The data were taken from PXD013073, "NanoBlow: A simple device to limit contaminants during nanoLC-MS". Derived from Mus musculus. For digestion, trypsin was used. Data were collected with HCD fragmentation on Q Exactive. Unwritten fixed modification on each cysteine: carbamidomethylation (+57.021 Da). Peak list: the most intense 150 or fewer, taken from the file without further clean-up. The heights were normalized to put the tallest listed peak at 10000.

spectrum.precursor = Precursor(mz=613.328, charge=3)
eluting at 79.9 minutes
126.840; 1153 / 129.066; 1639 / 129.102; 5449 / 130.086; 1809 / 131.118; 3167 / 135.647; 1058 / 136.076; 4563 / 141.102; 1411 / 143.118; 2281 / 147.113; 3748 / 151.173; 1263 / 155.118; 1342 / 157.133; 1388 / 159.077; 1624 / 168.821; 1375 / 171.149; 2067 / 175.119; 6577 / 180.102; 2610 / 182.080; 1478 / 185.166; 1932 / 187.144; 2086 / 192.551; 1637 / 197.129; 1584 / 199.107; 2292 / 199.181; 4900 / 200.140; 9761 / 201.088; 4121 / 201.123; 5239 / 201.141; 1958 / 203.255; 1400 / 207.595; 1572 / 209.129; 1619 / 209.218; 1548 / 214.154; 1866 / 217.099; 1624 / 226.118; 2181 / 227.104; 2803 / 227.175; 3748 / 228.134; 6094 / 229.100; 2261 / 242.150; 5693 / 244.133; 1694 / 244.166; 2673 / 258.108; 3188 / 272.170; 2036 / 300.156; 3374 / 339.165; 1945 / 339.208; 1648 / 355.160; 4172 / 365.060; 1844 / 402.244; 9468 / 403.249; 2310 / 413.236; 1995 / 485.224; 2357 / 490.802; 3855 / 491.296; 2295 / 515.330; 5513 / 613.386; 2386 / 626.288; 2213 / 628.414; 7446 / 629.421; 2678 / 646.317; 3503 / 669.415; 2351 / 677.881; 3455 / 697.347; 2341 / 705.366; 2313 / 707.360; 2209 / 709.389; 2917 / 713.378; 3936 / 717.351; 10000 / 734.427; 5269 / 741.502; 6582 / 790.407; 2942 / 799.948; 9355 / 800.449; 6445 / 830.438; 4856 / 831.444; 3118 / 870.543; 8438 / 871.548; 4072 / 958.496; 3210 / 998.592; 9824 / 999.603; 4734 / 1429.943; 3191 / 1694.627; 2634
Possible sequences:
  EAVIPEQLQIAEDNLR (firm, 99%)
Modified residues: none
Elemental formula: C79H132N22O28
Monoisotopic mass: 1836.9581 Da
Matched intensity: 20%
Bonds covered: 9 of 15
Source protein: Choline transporter-like protein 1 (Slc44a1, Q6X893)
Residues: 271-286
Residues whose order the peaks leave open: E1-A2, P5-L8, E12-D13, N14-L15
Fragment matches: 175.12: y1 | 201.09: b2 | 300.16: b3 | 402.24: y3 | 403.25: y3 iso1 | 413.24: b4 | 646.32: y5 | 713.38: y12(2+) | 717.35: y6 | 830.44: y7 | 831.44: y7 iso1 | 958.50: y8